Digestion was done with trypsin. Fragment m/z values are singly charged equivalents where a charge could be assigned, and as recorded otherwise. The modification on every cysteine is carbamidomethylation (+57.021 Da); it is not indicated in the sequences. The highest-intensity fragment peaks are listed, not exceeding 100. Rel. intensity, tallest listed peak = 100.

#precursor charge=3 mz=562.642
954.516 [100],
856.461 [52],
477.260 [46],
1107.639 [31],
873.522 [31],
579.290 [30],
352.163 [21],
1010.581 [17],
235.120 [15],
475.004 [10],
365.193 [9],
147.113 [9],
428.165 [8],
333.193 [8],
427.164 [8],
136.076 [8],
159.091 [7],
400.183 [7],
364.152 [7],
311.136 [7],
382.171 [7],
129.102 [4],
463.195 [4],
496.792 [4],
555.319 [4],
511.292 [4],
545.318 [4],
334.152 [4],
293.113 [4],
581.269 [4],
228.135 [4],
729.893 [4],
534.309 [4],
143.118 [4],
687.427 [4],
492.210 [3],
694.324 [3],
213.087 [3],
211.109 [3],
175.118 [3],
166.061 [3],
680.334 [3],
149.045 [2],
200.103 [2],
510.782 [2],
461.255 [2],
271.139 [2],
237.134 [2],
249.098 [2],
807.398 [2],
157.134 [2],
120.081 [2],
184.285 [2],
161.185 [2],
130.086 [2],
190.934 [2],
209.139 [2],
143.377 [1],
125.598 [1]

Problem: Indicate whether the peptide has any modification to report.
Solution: No reportable modification.

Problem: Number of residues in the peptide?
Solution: 14 residues.

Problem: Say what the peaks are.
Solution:
- 147.113: y1 +K
- 333.193: y2 +W
- 461.255: y3 +Q
- 687.427: y5 +LL
- 873.522: y7 +SV
- 1010.581: y8 +H
- 1107.639: y9 +P
- 729.893: y12(2+) +HVD
- 228.135: b2 +VQ
- 365.193: b3 +H
- 579.290: b5 +VD
- 129.102: y1-H2O
- 130.086: y1-NH3
- 496.792: y8-H2O(2+)
- 545.318: y9-H2O(2+)
- 211.109: b2-NH3
- 352.163: internal HVD
- 159.091: imm. W

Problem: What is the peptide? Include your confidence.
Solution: VQHVDPHSVLLQWK
Probability correct: 0.99

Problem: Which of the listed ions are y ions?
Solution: y1, y2, y3, y5, y7, y8, y9 and y12.